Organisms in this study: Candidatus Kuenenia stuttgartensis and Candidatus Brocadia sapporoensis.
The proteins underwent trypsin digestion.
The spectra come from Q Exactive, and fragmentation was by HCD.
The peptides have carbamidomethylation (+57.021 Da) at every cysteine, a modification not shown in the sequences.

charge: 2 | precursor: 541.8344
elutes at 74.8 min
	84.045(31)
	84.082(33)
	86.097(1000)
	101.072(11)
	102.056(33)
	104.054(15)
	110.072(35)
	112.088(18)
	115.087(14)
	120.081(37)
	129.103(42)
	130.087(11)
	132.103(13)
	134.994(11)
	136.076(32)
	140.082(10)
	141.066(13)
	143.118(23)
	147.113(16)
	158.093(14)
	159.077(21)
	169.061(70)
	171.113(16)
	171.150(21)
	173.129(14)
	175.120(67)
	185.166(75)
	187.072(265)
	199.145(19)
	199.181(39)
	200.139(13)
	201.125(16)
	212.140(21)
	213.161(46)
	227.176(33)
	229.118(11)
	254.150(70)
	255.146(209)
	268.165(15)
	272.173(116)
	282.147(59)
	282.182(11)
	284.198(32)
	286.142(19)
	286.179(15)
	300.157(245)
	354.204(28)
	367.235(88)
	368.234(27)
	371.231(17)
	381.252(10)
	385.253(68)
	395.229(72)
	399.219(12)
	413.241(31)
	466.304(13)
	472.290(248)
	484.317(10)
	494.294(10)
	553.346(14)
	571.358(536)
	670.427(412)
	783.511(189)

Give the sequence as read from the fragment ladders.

Given a precursor m/z of 541.8344 and a charge of 2+, the neutral mass equals 1081.654 Da.

y ladder (C-terminus first), start = water + proton (19.018):
y1 175.120: +156.102 = R
y2 272.173: +97.053 = P
y3 385.253: +113.080 = L/I
y4 472.290: +87.037 = S
y5 571.358: +99.068 = V
y6 670.427: +99.069 = V
y7 783.511: +113.084 = L/I
Gap between the last y ion and the whole peptide (MH+): 299.15 = a gap consistent with L/I + W

b ladder from the N-terminus, baseline proton = 1.007:
b(n) 187.072: +186.065 = a gap consistent with W, or A + D, or E + G
b(n) 300.157: +113.085 = L/I
b(n) 413.241: +113.084 = L/I

So far the sequence reads [186.065 Da]LLVVSLPR, with masses in place of the unread parts. Any L could be I.

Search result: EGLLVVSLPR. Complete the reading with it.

EG accounts for the 186.065 gap (calc. 186.064).
Peptide mass: 1081.650 Da (calculated).

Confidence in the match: firm, 99%
Peak identities: E-H2O immonium (84.045) | L/I immonium (86.097) | a1 (102.056) | R-NH3 immonium (112.088) | internal GL-CO (143.118) | y1-NH3 (158.093) | a2 (159.077) | b2-H2O (169.061) | internal GL (171.113) | internal VV-CO (171.150) | internal SL-CO (173.129) | y1 (175.120) | internal LV-CO (185.166) | b2 (187.072) | internal VV (199.145) | internal LL-CO (199.181) | internal SL (201.125) | internal LV (213.161) | internal LL (227.176) | y2-NH3 (255.146) | internal VVS-H2O (268.165) | y2 (272.173) | b3-H2O (282.147) | internal GLL (284.198) | internal VVS (286.179) | b3 (300.157) | y3-NH3 (368.234) | y3 (385.253) | b4-H2O (395.229) | b4 (413.241) | y4 (472.290) | b5-H2O (494.294) | y5-H2O (553.346) | y5 (571.358) | y6 (670.427) | y7 (783.511)